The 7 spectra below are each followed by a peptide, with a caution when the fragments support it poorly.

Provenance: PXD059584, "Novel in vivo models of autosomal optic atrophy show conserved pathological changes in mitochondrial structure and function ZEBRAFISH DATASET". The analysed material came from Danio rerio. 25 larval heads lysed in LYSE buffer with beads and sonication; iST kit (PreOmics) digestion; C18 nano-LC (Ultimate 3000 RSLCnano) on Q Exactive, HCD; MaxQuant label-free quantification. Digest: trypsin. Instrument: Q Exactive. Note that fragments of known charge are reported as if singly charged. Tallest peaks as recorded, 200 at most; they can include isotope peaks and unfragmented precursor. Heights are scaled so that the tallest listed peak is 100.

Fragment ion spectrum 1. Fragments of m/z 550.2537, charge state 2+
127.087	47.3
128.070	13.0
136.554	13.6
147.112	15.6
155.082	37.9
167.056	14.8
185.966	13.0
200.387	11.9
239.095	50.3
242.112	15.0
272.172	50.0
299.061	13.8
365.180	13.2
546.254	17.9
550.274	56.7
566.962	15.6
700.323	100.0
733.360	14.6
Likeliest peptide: GPSGTP[+15.9949]GPDGNK
Conf.: 0.25
Other possibilities: GPSGTPGP[+15.9949]DGNK (confidence 0.15)
Same sequence; the site is what is uncertain.
Assigned peaks (top candidate):
mz,ion
147.112,y1
700.323,y7
155.082,b2
242.112,b3
127.087,a2

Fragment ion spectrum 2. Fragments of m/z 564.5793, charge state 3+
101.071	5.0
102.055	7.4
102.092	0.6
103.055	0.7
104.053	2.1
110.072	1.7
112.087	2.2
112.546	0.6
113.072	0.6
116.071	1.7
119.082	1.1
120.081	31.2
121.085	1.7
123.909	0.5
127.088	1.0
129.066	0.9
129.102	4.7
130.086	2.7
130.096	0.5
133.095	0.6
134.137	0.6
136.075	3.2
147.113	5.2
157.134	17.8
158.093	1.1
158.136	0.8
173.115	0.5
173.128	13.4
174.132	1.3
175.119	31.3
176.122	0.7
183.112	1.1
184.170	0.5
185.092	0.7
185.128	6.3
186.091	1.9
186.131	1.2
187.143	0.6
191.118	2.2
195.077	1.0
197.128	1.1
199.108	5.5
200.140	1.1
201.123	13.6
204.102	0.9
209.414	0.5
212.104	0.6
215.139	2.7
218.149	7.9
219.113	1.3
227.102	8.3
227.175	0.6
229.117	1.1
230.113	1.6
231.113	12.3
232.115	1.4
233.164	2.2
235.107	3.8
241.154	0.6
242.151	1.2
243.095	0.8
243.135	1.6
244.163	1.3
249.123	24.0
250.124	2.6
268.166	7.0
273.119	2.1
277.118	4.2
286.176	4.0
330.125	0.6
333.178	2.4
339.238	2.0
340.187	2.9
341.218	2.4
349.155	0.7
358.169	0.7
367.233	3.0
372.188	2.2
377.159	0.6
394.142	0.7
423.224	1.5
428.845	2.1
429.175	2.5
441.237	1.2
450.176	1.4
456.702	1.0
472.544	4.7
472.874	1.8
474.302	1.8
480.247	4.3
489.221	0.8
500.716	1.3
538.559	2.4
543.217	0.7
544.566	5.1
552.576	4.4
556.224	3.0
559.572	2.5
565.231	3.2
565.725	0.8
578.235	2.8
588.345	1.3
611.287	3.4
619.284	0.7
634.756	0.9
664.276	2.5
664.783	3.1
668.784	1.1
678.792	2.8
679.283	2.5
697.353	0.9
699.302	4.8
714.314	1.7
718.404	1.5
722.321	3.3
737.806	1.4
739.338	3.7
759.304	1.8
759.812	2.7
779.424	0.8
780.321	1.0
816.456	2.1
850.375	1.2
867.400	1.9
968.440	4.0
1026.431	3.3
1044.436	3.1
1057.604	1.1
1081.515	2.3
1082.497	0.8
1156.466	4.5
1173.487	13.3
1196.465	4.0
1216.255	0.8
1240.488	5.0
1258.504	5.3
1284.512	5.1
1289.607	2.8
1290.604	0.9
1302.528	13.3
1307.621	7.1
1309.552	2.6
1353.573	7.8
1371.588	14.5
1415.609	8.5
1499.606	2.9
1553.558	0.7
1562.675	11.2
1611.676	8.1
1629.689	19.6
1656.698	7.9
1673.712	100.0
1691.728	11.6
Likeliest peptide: EFLEELLTTQC[+57.0215]DR with a calcium ion in place of two protons (+37.947 Da) (unlocalised)
Conf.: 0.90
Assigned peaks:
mz,ion
175.119,y1
450.176,y3
578.235,y4
679.283,y5
1173.487,y9
1302.528,y10
1415.609,y11
472.544,y11+++
1562.675,y12
277.118,b2
158.093,y1-NH3
273.119,y2-NH3
1156.466,y9-NH3
1284.512,y10-H2O
699.302,y11-H2O++
372.188,b3-H2O
1499.606,b12-H2O
102.055,a1
249.123,a2
1691.728,parent
101.071,Imm-Q
112.087,Imm-R-NH3
120.081,Imm-F
121.085,Imm-F 13C
176.122,y1 13C
250.124,a2 13C
472.874,y11+++ 13C

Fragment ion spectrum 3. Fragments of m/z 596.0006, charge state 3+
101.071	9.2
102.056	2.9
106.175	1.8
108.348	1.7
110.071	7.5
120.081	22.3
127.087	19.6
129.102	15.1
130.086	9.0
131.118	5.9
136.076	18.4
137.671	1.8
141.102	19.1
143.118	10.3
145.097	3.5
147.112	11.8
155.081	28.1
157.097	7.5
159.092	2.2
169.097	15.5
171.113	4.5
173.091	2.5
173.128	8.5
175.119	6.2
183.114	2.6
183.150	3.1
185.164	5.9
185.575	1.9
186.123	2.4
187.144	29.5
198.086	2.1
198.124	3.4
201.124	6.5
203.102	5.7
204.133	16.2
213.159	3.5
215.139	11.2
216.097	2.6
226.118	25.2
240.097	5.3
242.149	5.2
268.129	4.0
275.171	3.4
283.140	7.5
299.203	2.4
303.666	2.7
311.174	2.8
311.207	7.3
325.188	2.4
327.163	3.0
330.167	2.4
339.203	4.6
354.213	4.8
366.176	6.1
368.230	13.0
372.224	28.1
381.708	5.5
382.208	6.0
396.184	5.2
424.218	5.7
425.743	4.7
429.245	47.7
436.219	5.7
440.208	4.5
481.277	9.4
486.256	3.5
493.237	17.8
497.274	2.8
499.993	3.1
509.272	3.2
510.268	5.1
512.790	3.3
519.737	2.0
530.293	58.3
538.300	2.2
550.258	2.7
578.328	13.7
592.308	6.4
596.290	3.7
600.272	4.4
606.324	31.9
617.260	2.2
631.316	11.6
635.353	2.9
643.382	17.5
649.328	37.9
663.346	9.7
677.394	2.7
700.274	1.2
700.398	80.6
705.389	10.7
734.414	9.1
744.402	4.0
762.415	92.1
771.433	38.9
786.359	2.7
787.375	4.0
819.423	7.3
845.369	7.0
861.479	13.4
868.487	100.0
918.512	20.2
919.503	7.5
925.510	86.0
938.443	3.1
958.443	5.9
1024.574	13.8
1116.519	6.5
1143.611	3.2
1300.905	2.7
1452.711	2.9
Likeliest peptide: VGPP[+15.9949]GPAGIVGPAGLTGPAGK
Conf.: 0.70
Assigned peaks:
mz,ion
147.112,y1
204.133,y2
275.171,y3
372.224,y4
429.245,y5
530.293,y6
643.382,y7
700.398,y8
771.433,y9
868.487,y10
925.510,y11
1024.574,y12
512.790,y12++
157.097,b2
424.218,b5
592.308,b7
649.328,b8
762.415,b9
861.479,b10
918.512,b11
1143.611,b14
130.086,y1-NH3
186.123,y2-H2O
354.213,y4-H2O
425.743,y10-H2O++
631.316,b8-H2O
744.402,b9-H2O
129.102,a2
734.414,a9
127.087,int GP-CO
141.102,int PA-CO
143.118,int GI-CO
155.081,int GP
169.097,int PA
171.113,int GI
185.164,int IV-CO
187.144,int LT-CO
213.159,int IV
215.139,int LT
226.118,int GPA
242.149,int AGI
268.129,int GPP[+15.9949]
283.140,int GPAG
325.188,int VGPA
339.203,int PAGI
396.184,int P[+15.9949]GPAG
436.219,int PP[+15.9949]GPA
493.237,int PP[+15.9949]GPAG
497.274,int PAGLTG
509.272,int P[+15.9949]GPAGI

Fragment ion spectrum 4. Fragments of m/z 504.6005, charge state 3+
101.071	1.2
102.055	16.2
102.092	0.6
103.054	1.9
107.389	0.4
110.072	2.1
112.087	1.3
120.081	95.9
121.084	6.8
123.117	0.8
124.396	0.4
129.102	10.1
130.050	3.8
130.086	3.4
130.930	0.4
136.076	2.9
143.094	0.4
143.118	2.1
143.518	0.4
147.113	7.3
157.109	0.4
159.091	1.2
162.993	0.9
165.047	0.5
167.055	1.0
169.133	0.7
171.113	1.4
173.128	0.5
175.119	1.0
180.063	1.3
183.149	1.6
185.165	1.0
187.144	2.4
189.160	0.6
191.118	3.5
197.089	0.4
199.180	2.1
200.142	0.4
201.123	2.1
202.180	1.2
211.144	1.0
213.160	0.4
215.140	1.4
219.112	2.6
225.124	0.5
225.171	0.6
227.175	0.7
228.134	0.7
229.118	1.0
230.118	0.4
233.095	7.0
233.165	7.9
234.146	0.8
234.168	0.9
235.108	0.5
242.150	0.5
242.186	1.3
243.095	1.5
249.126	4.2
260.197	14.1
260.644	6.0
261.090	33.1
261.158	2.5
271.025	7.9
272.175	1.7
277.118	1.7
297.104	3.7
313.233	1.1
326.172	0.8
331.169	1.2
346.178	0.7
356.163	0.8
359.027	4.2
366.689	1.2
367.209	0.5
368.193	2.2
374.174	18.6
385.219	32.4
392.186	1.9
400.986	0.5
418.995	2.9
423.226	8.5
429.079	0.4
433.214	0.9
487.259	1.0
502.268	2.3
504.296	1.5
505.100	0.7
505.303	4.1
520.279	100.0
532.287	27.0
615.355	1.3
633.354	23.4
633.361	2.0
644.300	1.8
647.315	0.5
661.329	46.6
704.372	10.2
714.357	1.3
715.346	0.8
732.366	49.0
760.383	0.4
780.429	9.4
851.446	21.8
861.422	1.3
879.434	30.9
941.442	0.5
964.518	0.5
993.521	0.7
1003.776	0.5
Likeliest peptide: RIDFEAFLPM[+31.9898]LK
Conf.: 0.90
Mods: dioxidation on M10; Error: -3.8 ppm; Matched intensity: 82%; Protein: Fast skeletal muscle myosin light polypeptide 3 (mylz3, Q9I8U7); Order taken from the database: R1-D3
Assigned peaks:
mz,ion
147.113,y1
260.197,y2
423.226,y3
520.279,y4
260.644,y4++
633.361,y5
780.429,y6
385.219,b3
532.287,b4
661.329,b5
331.169,b5++
732.366,b6
366.689,b6++
879.434,b7
129.102,y1-H2O
130.086,y1-NH3
242.186,y2-H2O
502.268,y4-H2O
367.209,b3-H2O
368.193,b3-NH3
644.300,b5-NH3
714.357,b6-H2O
715.346,b6-NH3
861.422,b7-H2O
504.296,a4
704.372,a6
183.149,int LP-CO
191.118,int AF-CO
201.123,int ID-CO
211.144,int LP
219.112,int AF
229.118,int ID
233.095,int PM[+31.9898]-CO
233.165,int FL-CO
261.090,int PM[+31.9898]
261.158,int FL
277.118,int FE
374.174,int LPM[+31.9898]
487.259,int LPM[+31.9898]L
102.055,Imm-E
112.087,Imm-R-NH3
120.081,Imm-F
121.084,Imm-F 13C
234.168,int FL-CO 13C

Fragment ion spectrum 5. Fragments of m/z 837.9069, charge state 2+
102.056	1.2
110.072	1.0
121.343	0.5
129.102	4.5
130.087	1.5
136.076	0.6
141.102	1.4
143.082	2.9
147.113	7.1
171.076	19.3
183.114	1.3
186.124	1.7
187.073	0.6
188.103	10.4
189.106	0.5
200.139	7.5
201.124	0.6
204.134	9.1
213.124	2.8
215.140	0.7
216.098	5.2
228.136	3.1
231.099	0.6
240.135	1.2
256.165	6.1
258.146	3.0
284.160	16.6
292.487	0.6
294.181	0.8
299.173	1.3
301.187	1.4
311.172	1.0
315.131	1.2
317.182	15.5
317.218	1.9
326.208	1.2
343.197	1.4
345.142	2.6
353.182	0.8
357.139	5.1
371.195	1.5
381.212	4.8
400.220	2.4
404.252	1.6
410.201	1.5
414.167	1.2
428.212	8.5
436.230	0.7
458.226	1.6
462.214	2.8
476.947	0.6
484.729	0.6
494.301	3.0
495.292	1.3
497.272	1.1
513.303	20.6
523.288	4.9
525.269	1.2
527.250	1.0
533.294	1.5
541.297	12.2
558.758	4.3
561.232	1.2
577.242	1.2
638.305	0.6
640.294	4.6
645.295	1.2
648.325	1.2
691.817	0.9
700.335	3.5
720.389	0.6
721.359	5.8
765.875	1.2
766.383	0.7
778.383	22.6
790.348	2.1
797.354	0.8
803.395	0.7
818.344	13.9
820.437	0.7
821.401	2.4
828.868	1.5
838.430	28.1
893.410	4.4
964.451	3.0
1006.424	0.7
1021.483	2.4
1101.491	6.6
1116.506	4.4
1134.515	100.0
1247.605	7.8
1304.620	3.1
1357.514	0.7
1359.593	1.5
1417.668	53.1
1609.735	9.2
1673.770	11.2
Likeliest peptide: SGLP[+15.9949]GLP[+15.9949]GADGPP[+15.9949]GHP[+15.9949]GK
Conf.: 0.65
Other possibilities: SGLP[+15.9949]GLP[+15.9949]GADGPPGH[+15.9949]P[+15.9949]GK (confidence 0.05)
Same sequence; the site is what is uncertain.
Assigned peaks (top candidate):
mz,ion
147.113,y1
204.134,y2
317.182,y3
721.359,y7
778.383,y8
893.410,y9
964.451,y10
1134.515,y12
1247.605,y13
1304.620,y14
1417.668,y15
765.875,y16++
258.146,b3
371.195,b4
428.212,b5
541.297,b6
129.102,y1-H2O
130.087,y1-NH3
186.124,y2-H2O
299.173,y3-H2O
436.230,y4-H2O
1116.506,y12-H2O
558.758,y12-H2O++
700.335,y15-H2O++
240.135,b3-H2O
353.182,b4-H2O
410.201,b5-H2O
523.288,b6-H2O
343.197,a4
400.220,a5
513.303,a6
143.082,int P[+15.9949]G-CO
171.076,int P[+15.9949]G
187.073,int AD
284.160,int GLP[+15.9949]
357.139,int P[+15.9949]GAD
525.269,int P[+15.9949]GLP[+15.9949]GA
110.072,Imm-H
766.383,y16++ 13C

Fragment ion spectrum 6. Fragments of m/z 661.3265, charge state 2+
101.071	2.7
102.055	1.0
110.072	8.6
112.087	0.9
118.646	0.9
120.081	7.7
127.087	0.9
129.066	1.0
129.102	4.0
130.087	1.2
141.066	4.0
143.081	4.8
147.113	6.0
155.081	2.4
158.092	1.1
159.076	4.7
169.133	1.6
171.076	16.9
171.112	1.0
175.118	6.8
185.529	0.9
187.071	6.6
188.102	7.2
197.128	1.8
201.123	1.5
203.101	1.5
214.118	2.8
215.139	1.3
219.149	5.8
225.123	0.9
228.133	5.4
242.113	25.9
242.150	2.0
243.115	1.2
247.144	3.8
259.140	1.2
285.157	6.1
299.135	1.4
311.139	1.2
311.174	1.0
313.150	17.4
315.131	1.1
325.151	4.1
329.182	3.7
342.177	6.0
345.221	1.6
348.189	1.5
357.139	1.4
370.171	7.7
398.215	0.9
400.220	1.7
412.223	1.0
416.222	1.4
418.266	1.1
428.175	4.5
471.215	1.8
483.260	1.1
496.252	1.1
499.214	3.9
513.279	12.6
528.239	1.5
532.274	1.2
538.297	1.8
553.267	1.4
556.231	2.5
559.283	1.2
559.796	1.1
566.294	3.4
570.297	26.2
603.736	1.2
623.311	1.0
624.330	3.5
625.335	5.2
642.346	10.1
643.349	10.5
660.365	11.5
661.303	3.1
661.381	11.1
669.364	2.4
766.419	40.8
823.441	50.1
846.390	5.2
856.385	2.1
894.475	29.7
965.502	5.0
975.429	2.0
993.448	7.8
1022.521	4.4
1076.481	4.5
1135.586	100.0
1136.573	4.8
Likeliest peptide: GEP[+15.9949]GAAGPVGPP[+15.9949]GAR
Conf.: 0.75
Assigned peaks:
mz,ion
175.118,y1
416.222,y4
513.279,y5
570.297,y6
669.364,y7
766.419,y8
823.441,y9
412.223,y9++
894.475,y10
965.502,y11
483.260,y11++
1022.521,y12
1135.586,y13
187.071,b2
357.139,b4
428.175,b5
499.214,b6
556.231,b7
1076.481,b13
158.092,y1-NH3
398.215,y4-H2O
496.252,y5-NH3
553.267,y6-NH3
159.076,a2
471.215,a6
528.239,a7
101.071,int GA-CO
127.087,int GP-CO
129.066,int GA
143.081,int AA
155.081,int GP
169.133,int PV-CO
171.076,int P[+15.9949]G
197.128,int PV
242.113,int P[+15.9949]GA
313.150,int P[+15.9949]GAA
325.151,int GPP[+15.9949]G
370.171,int P[+15.9949]GAAG
102.055,Imm-E
112.087,Imm-R-NH3
243.115,int P[+15.9949]GA 13C

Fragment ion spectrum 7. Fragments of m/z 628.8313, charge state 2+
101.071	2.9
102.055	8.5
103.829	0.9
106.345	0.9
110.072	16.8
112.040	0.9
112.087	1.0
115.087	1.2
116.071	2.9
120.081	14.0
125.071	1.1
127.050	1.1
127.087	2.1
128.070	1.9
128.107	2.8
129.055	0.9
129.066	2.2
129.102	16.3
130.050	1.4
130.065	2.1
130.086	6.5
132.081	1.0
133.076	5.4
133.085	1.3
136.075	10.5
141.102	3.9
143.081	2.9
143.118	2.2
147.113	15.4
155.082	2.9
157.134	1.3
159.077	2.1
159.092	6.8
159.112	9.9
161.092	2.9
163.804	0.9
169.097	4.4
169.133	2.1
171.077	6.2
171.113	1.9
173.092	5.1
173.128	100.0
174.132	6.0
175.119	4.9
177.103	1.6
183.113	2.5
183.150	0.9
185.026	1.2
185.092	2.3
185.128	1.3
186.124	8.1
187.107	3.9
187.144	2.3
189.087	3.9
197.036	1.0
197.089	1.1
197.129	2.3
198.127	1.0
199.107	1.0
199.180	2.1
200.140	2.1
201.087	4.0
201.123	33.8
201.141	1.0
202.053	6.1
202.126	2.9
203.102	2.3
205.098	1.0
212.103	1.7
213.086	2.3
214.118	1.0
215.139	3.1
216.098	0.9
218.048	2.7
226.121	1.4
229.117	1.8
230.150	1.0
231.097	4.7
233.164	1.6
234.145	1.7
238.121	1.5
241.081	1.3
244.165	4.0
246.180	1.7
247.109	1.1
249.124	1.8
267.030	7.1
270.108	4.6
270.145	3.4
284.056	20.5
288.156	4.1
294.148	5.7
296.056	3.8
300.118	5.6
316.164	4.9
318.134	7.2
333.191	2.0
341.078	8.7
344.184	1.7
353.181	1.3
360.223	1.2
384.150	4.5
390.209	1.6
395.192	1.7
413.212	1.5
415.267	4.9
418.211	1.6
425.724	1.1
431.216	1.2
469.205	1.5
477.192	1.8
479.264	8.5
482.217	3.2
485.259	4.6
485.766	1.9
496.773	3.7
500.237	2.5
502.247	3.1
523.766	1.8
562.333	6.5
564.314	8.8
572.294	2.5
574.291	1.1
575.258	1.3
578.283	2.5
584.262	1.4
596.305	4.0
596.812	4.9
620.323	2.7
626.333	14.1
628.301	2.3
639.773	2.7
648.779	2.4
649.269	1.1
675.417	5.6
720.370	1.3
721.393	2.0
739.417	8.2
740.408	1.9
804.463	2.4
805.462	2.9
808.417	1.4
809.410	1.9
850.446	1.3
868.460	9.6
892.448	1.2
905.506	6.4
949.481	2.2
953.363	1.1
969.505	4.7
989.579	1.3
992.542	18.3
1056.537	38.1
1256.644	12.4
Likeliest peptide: SLSTEIFK[+57.0215]M[+15.9949]K
Conf.: 0.35
Other possibilities: SLSTELFK[+57.0215]M[+15.9949]K (confidence 0.35)
Leucine and isoleucine cannot be told apart here.
Assigned peaks (top candidate):
mz,ion
147.113,y1
294.148,y2
479.264,y3
626.333,y4
739.417,y5
868.460,y6
969.505,y7
485.259,y7++
1056.537,y8
201.123,b2
288.156,b3
129.102,y1-H2O
130.086,y1-NH3
230.150,y2-CH4SO
415.267,y3-CH4SO
562.333,y4-CH4SO
675.417,y5-CH4SO
804.463,y6-CH4SO
850.446,y6-H2O
425.724,y6-H2O++
905.506,y7-CH4SO
992.542,y8-CH4SO
183.113,b2-H2O
270.145,b3-H2O
500.237,b5-H2O
173.128,a2
620.323,parent-NH3++
161.092,int ST-CO
171.077,int ST-H2O
189.087,int ST
203.102,int TE-CO
213.086,int TE-H2O
231.097,int TE
333.191,int FK[+57.0215]
344.184,int TEI
431.216,int LSTE
102.055,Imm-E
120.081,Imm-F
174.132,a2 13C
202.126,b2 13C